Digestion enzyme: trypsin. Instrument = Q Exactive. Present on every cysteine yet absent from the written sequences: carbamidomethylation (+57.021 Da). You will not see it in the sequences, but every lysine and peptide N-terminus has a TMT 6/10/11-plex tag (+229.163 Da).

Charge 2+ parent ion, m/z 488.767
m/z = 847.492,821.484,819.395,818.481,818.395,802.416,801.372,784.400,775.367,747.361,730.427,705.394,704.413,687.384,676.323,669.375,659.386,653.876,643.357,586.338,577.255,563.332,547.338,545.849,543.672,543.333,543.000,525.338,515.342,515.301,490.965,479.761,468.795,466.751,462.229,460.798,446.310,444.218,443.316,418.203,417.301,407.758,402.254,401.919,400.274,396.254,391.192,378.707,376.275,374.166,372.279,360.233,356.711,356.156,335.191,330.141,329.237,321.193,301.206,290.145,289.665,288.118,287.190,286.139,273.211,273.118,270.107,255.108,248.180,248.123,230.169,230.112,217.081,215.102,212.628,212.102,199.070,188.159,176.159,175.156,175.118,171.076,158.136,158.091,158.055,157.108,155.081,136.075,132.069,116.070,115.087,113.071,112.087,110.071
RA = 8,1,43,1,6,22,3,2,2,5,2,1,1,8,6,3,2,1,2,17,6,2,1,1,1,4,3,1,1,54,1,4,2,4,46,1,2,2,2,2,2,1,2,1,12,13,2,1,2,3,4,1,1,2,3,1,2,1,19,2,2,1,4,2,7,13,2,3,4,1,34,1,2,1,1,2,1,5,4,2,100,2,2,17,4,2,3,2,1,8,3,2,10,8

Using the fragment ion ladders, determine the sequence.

The precursor at m/z 488.767, charge 2+, has a neutral mass of 975.519 Da.

With water plus a proton (19.018) as the starting point, the y ladder from the C-terminus reads:
y1 175.118: +156.100 = R
y2 290.145: +115.027 = D
y3 391.192: +101.047 = T
y4 462.229: +71.037 = A
y5 577.255: +115.026 = D
y6 676.323: +99.068 = V
Delta (MH+ - last y): 300.20 = A with the terminal +229.16

b series, read from the N-terminus, starting from a proton (1.007):
b1 301.206: +300.199 = A with the terminal +229.16
b2 400.274: +99.068 = V
b3 515.301: +115.027 = D
b4 586.338: +71.037 = A
b5 687.384: +101.046 = T
b6 802.416: +115.032 = D
MH+ - H2O - last b ion: 156.10 = R

Spectrum assigned to AVDATDR (calc. 975.519 Da).

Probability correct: 99%
Identified fragments: 112.087 is immonium R-17 | 157.108 is y1-18 | 158.091 is y1-17 | 175.118 is y1 | 199.070 is internal-TD-18 | 215.102 is internal-VD | 217.081 is internal-TD | 230.169 is cleaved tag | 270.107 is internal-DAT-18 | 273.118 is y2-17 | 273.211 is a1 | 286.139 is internal-VDA | 288.118 is internal-DAT | 290.145 is y2 | 301.206 is b1 | 372.279 is a2 | 374.166 is y3-17 | 391.192 is y3 | 400.274 is b2 | 444.218 is y4-18 | 462.229 is y4 | 479.761 is prec-18(2+) | 515.301 is b3 | 577.255 is y5 | 586.338 is b4 | 659.386 is a5 | 669.375 is b5-18 | 676.323 is y6 | 687.384 is b5 | 784.400 is b6-18 | 802.416 is b6